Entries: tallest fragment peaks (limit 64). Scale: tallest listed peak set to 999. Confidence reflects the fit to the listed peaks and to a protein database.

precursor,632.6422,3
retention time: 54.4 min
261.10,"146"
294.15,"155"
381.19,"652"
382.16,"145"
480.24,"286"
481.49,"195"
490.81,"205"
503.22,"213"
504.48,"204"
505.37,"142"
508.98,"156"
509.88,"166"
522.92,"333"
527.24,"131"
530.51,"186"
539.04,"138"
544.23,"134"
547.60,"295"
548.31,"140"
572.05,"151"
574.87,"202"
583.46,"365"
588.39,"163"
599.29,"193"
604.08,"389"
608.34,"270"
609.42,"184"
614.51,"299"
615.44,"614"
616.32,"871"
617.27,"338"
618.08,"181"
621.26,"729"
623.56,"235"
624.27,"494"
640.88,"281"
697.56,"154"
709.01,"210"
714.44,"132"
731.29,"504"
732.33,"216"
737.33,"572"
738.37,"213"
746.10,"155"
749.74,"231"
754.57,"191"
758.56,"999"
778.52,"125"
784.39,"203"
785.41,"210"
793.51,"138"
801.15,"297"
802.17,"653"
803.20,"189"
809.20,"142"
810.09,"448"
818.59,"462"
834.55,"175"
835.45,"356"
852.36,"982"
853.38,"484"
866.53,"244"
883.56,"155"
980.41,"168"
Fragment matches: y(2) +FK = 294.15 | y(3) +S = 381.19 | y(4) +V = 480.24 | y(5) +Q = 608.34 | y(6) +E = 737.33 | y(7) +D = 852.36 | y(8) +Q = 980.41 | y(8)++ = 490.81 | y(10)++ +AN = 583.46 | y(11)++ +D = 640.88 | y(12)++ +L = 697.56 | y(13)++ +N = 754.57 | y(14)++ +Q = 818.59 | b(2) +IF = 261.10 | b(4) +QN = 503.22 | b(5) +L = 616.32 | b(6) +D = 731.29 | b(9)++ +ANQ = 522.92 | b(12)++ +DEQ = 709.01 | b(13)++ +V = 758.56 | b(14)++ +S = 802.17 | b(5)-NH3 = 599.29 | b(7)-H2O = 784.39 | b(15)-H2O++ = 866.53 | y(3) isotope = 382.16 | b(5) isotope = 617.27 | b(6) isotope = 732.33 | y(6) isotope = 738.37 | y(7) isotope = 853.38
Peptide call: IFQNLDANQDEQVSFK, 99%
Modified residues: none
Mass error: -0.7 ppm
Intensity explained: 56%
Backbone bonds with an ion: 12 of 15
From protein: Protein S100-A12 (S100A12, P80310)
Location: 57-72
Neutral mass: 1894.905 Da
Order not fixed by the main ion series: I1-F2, A7-N8, F15-K16

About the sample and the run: Proteolytic enzyme: trypsin. Note that the data were acquired on LTQ Orbitrap Velos with CID fragmentation. Fragment tolerance: 0.5 m/z.